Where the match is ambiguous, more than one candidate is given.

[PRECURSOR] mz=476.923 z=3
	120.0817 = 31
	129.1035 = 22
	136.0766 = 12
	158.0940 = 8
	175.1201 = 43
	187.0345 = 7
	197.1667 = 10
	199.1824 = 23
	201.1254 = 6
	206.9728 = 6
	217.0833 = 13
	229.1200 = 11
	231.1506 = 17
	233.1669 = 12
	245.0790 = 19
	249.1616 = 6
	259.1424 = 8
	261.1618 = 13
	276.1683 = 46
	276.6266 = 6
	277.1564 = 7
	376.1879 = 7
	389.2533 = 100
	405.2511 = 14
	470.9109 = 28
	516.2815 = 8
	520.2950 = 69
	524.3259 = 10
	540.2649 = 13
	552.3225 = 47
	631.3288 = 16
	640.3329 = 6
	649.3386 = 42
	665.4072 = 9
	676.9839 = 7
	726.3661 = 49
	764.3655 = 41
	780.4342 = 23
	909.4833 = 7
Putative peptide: KYLFLDEMLTR, probability 99%
Monoisotopic mass: 1427.7483 Da; Intensity explained: 76%; Bond coverage: 8 of 10; From protein: BAG domain-containing protein Samui isoform X1 (LOC113494748, A0A7E5VL35); Position in protein: 425-435; Protein's organism: Trichoplusia ni; Order not fixed by the main ion series: K1-L3
Peak annotations:
389.25	y3
520.30	y4
552.32	b4
276.17	y2
175.12	y1
649.34	y5
764.37	y6
120.08	Imm-F
780.43	b6
245.08	internal DE
631.33	y5-H2O
405.25	b3
261.16	internal LF
217.08	internal DE-CO
233.17	internal LF-CO
136.08	Imm-Y
229.12	internal LD
524.33	a4
665.41	b5
158.09	y1-NH3
259.14	y2-NH3
909.48	b7
277.16	internal YL
376.19	internal FLD
201.13	internal LD-CO
249.16	internal YL-CO

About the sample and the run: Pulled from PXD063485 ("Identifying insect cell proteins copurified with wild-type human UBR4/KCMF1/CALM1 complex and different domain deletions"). Sample from Trichoplusia ni. Sample conditions: strain: High Five cells; material: purified recombinant human UBR4/KCMF1/CALM1 complex with copurified insect proteins; extract: HisTrap affinity and size-exclusion purification. The proteins were cleaved with trypsin. Instrument = Orbitrap Exploris 480; fragmentation = HCD.